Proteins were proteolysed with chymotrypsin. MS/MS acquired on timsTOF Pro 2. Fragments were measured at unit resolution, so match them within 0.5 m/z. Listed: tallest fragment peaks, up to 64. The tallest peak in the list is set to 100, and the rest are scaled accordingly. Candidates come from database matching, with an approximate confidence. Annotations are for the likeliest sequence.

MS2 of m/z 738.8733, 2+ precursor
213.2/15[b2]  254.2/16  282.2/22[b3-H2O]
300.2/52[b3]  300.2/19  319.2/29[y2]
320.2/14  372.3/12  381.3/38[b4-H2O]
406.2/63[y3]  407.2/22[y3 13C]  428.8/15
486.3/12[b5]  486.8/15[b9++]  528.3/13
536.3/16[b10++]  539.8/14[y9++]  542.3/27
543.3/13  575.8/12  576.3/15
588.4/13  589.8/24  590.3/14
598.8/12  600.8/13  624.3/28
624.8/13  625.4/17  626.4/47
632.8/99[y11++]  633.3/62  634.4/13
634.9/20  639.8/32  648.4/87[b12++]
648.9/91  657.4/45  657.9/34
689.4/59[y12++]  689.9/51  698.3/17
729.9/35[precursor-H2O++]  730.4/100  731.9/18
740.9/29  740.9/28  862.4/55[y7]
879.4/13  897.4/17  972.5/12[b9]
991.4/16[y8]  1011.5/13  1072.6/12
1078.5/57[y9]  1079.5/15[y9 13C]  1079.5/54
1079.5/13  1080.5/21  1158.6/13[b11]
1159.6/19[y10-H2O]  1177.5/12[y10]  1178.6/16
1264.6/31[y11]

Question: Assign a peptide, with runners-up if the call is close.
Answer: VLSVSENSRVSHY - 99%

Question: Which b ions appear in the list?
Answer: b2, b3, b5, b9, b10, b11 and b12.

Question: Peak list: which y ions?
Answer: y2, y3, y7, y8, y9, y10, y11 and y12.